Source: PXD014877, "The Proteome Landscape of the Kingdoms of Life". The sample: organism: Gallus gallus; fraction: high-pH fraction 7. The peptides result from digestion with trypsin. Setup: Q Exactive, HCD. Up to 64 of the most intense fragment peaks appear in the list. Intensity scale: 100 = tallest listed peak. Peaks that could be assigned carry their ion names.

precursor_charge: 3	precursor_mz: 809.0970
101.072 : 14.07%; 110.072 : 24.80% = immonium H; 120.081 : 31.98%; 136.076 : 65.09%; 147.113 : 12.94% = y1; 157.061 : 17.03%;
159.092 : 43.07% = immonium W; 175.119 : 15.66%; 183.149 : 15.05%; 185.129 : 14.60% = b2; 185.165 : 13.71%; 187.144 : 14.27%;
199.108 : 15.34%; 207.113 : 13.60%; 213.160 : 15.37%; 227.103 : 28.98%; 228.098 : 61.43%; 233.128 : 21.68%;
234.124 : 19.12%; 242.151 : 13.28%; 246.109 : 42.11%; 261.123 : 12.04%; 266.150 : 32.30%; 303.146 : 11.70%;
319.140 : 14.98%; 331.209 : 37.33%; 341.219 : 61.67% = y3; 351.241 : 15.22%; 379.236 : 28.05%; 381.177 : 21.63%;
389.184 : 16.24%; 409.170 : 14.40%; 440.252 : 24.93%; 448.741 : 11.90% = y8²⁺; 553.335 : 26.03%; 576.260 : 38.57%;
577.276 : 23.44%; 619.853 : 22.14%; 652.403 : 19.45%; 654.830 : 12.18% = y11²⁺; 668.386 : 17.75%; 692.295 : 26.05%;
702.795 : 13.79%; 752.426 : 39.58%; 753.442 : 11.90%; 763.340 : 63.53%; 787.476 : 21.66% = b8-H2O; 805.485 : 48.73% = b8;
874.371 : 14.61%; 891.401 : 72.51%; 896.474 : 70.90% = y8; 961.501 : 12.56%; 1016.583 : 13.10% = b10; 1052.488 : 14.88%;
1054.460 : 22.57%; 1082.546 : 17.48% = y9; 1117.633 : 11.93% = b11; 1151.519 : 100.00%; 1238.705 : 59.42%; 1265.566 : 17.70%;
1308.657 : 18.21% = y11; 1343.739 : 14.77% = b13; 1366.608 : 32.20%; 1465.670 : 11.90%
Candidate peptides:
* ALLVAHSLPNTPEWPIDTEPPK (fairly confident, 90%)
Elemental formula: C112H173N27O33 | Monoisotopic mass: 2424.2689 Da | Precursor mass error: +0.1 ppm | Matched intensity: 23% | Cleavages seen: 8 of 21 | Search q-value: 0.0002 | Protein: Nucleolar protein 6 (NOL6, A0A8V0Y6V2) | Species: Gallus gallus